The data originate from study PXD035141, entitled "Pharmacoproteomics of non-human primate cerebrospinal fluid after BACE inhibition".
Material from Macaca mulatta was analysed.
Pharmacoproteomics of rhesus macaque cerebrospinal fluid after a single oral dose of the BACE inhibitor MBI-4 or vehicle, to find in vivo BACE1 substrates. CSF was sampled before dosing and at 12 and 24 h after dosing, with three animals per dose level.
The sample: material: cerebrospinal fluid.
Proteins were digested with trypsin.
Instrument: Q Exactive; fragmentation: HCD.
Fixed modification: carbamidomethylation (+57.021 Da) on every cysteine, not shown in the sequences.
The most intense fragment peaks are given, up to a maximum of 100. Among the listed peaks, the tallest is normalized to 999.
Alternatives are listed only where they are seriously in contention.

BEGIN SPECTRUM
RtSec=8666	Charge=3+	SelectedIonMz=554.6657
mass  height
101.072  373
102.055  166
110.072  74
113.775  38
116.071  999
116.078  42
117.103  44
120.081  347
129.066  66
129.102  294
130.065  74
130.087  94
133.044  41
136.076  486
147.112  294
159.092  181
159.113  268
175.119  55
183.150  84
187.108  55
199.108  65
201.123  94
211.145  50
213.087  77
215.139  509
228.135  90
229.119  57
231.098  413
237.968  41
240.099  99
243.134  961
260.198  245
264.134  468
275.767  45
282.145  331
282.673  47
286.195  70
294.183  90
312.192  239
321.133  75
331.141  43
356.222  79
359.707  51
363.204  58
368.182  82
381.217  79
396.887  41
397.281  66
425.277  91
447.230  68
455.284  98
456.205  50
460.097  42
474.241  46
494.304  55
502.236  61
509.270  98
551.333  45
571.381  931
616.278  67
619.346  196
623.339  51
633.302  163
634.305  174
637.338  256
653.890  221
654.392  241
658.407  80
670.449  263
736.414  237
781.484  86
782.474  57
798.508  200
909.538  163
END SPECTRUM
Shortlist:
1. IEIPPSVQQVPTIIK	99%
Modified residues: none
Chemical formula: C77H132N18O22
Calculated mass: 1660.9764 Da
Intensity explained: 53%
Bonds covered: 7 of 14
Organism: Macaca mulatta
Ion assignments:
101.07  immonium Q
102.06  immonium E
129.10  y(1)-H2O
130.09  y(1)-NH3
147.11  y(1)
215.14  a(2)
243.13  b(2)
260.20  y(2)
264.13  internal PPS-H2O
282.15  internal PPS
286.20  y(5)++
294.18  internal PTI-H2O
312.19  internal PTI
356.22  b(3)
425.28  internal PTII
509.27  internal PPSVQ
571.38  y(5)
619.35  b(6)-H2O
653.89  y(12)++
654.39  y(12)++ isotope
670.45  y(6)
781.48  y(7)-NH3
798.51  y(7)
909.54  y(8)-NH3